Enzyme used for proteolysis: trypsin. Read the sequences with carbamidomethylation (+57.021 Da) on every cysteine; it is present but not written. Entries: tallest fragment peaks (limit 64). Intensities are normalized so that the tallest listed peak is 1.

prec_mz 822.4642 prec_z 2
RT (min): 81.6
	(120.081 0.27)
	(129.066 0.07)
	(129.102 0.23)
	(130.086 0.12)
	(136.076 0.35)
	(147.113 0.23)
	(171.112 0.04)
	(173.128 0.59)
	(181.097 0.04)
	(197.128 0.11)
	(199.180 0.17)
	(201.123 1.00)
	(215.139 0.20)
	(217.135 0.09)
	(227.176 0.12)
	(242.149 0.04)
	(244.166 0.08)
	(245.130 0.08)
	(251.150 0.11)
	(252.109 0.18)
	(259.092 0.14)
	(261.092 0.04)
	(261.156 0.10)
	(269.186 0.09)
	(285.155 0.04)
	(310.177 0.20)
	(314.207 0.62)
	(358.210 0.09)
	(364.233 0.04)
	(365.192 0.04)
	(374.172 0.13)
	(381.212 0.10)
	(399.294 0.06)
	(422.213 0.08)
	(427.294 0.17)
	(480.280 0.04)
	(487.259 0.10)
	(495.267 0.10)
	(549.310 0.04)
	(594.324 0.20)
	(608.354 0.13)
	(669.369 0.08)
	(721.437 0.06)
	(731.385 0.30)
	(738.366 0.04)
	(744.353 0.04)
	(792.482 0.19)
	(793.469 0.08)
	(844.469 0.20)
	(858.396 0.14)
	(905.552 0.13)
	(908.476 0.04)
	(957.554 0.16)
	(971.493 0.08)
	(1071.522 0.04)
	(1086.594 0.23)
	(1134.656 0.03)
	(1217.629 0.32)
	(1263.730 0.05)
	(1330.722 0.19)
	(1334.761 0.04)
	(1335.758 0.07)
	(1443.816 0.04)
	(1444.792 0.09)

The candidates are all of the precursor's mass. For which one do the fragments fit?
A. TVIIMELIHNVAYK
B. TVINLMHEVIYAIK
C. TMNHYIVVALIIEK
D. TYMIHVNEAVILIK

TVIIMELIHNVAYK, option A. Counting the matched b and y ions gives 17 for A, 5 for B, 1 for C and 1 for D.

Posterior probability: 0.99
Matched peaks: 129.102 y1-H2O, 130.086 y1-NH3, 136.076 Y immonium, 147.113 y1, 171.112 internal-VA, 173.128 a2, 199.180 internal-II-CO, 201.123 b2, 217.135 internal-IM-CO, 227.176 internal-II, 245.130 internal-IM, 251.150 internal-IH, 252.109 internal-HN, 261.092 internal-ME, 285.155 internal-NVA, 310.177 y2, 314.207 b3, 364.233 internal-LIH, 365.192 internal-IHN, 374.172 internal-IME, 381.212 y3, 399.294 a4, 422.213 internal-HNVA, 427.294 b4, 480.280 y4, 487.259 internal-IIME, 594.324 y5, 669.369 b6-H2O, 731.385 y6, 844.469 y7, 957.554 y8, 1086.594 y9, 1217.629 y10, 1263.730 b11, 1330.722 y11, 1334.761 b12, 1443.816 y12